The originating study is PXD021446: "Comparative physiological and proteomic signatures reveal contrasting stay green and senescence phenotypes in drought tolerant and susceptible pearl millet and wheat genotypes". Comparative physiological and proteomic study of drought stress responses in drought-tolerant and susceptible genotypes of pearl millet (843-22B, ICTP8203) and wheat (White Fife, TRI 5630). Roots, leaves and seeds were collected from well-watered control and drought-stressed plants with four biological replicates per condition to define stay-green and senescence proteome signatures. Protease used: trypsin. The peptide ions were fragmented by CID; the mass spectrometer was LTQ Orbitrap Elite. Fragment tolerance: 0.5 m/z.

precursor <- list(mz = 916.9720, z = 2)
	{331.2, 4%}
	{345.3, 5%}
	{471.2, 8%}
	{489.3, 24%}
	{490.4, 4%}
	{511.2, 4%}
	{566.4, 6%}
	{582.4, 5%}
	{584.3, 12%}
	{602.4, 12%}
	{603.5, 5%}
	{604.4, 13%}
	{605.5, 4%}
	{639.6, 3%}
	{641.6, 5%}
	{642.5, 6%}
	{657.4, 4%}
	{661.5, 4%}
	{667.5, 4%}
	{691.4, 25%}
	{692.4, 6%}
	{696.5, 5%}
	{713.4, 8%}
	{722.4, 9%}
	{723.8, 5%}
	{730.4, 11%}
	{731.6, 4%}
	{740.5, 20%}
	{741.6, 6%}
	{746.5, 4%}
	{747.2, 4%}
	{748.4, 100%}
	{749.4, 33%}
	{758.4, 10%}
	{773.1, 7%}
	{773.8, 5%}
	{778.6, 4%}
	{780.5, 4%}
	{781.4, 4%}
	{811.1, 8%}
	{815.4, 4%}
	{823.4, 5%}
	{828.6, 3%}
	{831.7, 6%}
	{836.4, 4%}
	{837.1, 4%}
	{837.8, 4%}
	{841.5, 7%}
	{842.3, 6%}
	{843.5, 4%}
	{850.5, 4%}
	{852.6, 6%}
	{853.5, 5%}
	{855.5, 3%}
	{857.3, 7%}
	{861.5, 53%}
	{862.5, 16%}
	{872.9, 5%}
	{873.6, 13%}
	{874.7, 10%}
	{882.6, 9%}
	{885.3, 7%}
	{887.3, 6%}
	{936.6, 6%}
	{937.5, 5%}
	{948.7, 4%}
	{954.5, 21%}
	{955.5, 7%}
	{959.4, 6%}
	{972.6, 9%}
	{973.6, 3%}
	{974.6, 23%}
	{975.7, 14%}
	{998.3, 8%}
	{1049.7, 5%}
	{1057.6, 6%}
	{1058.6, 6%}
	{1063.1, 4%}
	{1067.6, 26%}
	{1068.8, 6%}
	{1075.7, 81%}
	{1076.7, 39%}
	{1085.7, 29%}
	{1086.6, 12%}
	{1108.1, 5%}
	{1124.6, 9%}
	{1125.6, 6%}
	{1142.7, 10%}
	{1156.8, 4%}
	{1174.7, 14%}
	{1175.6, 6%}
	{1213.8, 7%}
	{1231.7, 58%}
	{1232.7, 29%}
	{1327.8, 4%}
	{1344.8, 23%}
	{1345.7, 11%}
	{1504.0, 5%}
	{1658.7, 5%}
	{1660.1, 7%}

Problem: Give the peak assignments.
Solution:
- 604.4: y6
- 691.4: y7 +S
- 748.4: y8 +G
- 861.5: y9 +L
- 974.6: y10 +L
- 1075.7: y11 +T
- 1174.7: y12 +V
- 1231.7: y13 +G
- 1344.8: y14 +I
- 602.4: b7
- 758.4: b9 +GV
- 972.6: b11 +TL
- 1085.7: b12 +L
- 1142.7: b13 +G
- 1213.8: y13-H2O
- 1327.8: y14-NH3
- 471.2: b6-H2O
- 584.3: b7-H2O
- 740.5: b9-H2O
- 841.5: b10-H2O
- 954.5: b11-H2O
- 1067.6: b12-H2O
- 1124.6: b13-H2O
- 489.3: b6 or y5
- 730.4: a9 or y8-H2O
- 603.5: b7 isotope
- 605.5: y6 isotope
- 692.4: y7 isotope
- 741.6: b9-H2O isotope
- 749.4: y8 isotope
- 862.5: y9 isotope
- 955.5: b11-H2O isotope
- 973.6: b11 isotope
- 975.7: y10 isotope
- 1076.7: y11 isotope
- 1086.6: b12 isotope
- 1125.6: b13-H2O isotope
- 1175.6: y12 isotope
- 1232.7: y13 isotope
- 1345.7: y14 isotope

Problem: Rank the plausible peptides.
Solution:
#1 GGTDSAIGVTLLGSDGTGVR, probability 0.99

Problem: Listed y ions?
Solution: y6, y7, y8, y9, y10, y11, y12, y13 and y14.

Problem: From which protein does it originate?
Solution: PLAT domain-containing protein (CFC21_017779, A0A9R1J374, Triticum aestivum), residues 201 to 220; number of other genes with the same peptide: 3.